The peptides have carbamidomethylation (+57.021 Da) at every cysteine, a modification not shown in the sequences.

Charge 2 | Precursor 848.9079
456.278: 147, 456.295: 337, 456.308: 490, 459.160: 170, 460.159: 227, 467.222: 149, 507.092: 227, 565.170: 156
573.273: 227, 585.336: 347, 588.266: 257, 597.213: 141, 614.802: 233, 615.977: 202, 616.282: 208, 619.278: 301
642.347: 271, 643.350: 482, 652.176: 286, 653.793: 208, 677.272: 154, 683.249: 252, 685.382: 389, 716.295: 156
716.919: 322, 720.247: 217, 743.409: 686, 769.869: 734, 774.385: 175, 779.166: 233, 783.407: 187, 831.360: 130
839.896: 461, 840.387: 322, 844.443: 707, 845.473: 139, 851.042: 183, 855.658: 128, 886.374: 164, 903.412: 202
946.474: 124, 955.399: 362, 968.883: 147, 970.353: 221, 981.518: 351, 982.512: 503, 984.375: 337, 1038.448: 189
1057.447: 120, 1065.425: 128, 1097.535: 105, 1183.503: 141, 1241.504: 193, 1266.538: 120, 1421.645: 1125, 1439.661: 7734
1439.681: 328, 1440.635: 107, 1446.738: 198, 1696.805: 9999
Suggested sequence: SAVPDMDHTTGEPALR
Confidence: 0.99
Modifications: none
Formula: C70H113N21O26S
Monoisotopic mass: 1695.7886 Da
Error: +7.4 ppm
Matched intensity: 70%
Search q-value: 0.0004
Species: Chlamydomonas reinhardtii
Order taken from the database: S1-A2, P4-D7, P13-R16
What each peak is: 456.295: y4, 585.336: y5, 642.347: y6, 743.409: y7, 844.443: y8, 981.518: y9, 1439.661: y13, 769.869: y14^2, 716.295: b7, 1241.504: b12, 1421.645: y13-18, 839.896: p-18^2, 840.387: p-17^2, 1696.805: p

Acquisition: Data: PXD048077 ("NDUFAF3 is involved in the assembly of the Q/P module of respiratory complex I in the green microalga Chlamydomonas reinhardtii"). Sample species: Chlamydomonas reinhardtii. Experimental condition: material: purified mitochondria; extract: immunoprecipitation eluate. Enzymatic digestion was performed using trypsin. Instrument = Q Exactive.